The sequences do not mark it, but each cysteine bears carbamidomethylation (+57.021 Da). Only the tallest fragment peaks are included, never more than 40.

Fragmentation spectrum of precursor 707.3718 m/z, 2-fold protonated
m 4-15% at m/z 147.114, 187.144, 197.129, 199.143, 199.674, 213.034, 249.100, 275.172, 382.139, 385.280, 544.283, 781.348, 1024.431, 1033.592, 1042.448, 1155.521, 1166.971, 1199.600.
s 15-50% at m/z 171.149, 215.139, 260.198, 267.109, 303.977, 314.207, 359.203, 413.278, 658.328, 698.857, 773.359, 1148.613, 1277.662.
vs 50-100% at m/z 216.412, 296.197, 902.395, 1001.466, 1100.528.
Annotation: 359.203 is y3 +PSR; 544.283 is y5 +GQ; 658.328 is y6 +N; 773.359 is y7 +D; 902.395 is y8 +E; 1001.466 is y9 +V; 1100.528 is y10 +V; 1199.600 is y11 +V; 215.139 is b2 +LT; 314.207 is b3 +V; 413.278 is b4 +V; 197.129 is b2-H2O; 296.197 is b3-H2O; 187.144 is a2; 385.280 is a4; 698.857 is precursor-NH3²⁺; 171.149 is int(VV-CO); 199.143 is int(VV)
Putative peptide: LTVVVEDNGQPSR (confidence 0.99)
Precursor mass error: +2.2 ppm
Bonds covered: 8 of 12
Order taken from the database: L1-T2, G9-Q10, P11-R13
Likely co-fragmented peptide: HEDTNLASSSIIK (2+), giving 147.114 is y1; 260.198 is y2; 267.109 is b2; 781.348 is b7; 1033.592 is y10; 1042.448 is b10; 1148.613 is y11; 1155.521 is b11; 1277.662 is y12

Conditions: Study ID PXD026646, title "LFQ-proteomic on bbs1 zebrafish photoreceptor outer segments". Derived from Danio rerio. Conditions of this sample: material: photoreceptor outer segments (retina); genotype: bbs1 knockout; time: adult, 5 months; extract: sucrose gradient enriched outer segments. Protease: trypsin. Instrument = Q Exactive HF; fragmentation = HCD.